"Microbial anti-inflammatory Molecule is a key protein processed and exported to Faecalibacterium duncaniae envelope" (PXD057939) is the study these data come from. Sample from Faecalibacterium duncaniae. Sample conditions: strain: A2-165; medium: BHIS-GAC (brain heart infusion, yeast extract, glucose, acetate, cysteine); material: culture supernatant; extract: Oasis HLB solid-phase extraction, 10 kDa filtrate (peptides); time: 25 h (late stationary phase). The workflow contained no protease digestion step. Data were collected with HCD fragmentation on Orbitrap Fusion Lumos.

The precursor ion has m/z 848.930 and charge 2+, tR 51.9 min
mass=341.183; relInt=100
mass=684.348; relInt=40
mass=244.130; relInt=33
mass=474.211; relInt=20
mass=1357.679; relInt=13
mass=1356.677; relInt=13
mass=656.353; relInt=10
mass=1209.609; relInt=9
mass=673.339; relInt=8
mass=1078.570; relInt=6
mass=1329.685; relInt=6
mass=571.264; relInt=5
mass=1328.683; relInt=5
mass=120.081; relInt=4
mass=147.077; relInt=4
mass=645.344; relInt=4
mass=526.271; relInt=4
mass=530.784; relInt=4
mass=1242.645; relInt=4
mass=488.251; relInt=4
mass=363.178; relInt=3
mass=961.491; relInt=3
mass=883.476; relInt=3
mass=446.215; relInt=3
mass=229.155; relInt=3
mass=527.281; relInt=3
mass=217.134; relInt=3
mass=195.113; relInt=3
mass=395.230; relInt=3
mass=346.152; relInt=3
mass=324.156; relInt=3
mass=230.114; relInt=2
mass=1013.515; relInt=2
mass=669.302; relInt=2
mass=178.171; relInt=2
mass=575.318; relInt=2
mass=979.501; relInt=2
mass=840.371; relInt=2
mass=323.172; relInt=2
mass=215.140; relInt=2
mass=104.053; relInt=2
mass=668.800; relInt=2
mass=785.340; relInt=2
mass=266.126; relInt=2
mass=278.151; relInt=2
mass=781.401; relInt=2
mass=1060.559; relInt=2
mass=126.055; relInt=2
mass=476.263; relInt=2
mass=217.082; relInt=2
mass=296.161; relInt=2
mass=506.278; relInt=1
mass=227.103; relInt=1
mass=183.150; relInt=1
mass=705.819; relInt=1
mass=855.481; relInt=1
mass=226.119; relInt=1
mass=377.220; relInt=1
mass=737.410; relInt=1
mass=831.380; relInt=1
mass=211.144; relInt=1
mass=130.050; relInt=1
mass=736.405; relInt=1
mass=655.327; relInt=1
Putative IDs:
  [Gln->pyro-Glu]-QPHQPLPPTVMFPPQ	very strong
Modified residues: cyclisation to pyroglutamate on the N-terminus
Molecular formula: C80H117N19O20S
Theoretical neutral mass: 1695.8443 Da
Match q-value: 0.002
Source protein: Beta-casein (CSN2, P02666)
Residues: 161-175
Order not shown by the fragments: Q1-H3, P8-T9
Fragment ions: immonium M (104.053), immonium F (120.081), y1-NH3 (130.050), y1 (147.077), internal-PL-CO (183.150), internal-PP (195.113), internal-PL (211.144), y2-H2O (226.119), y2-NH3 (227.103), y2 (244.130), internal-HQ (266.126), internal-PPT-H2O (278.151), internal-PPT (296.161), y3-H2O (323.172), y3-NH3 (324.156), y3 (341.183), b3 (346.152), internal-PHQ (363.178), internal-PPTV (395.230), a4 (446.215), b4 (474.211), internal-HQPL (476.263), y4 (488.251), internal-PPTVM (526.271), b10-H2O^2 (530.784), b5 (571.264), a6 (656.353), internal-PPTVMF (673.339), b6 (684.348), b7 (781.401), b9-H2O (961.491), b9 (979.501), y9 (1013.515), b10-H2O (1060.559), b10 (1078.570), b11 (1209.609), a12 (1328.683), a12 iso1 (1329.685), b12 (1356.677), b12 iso1 (1357.679)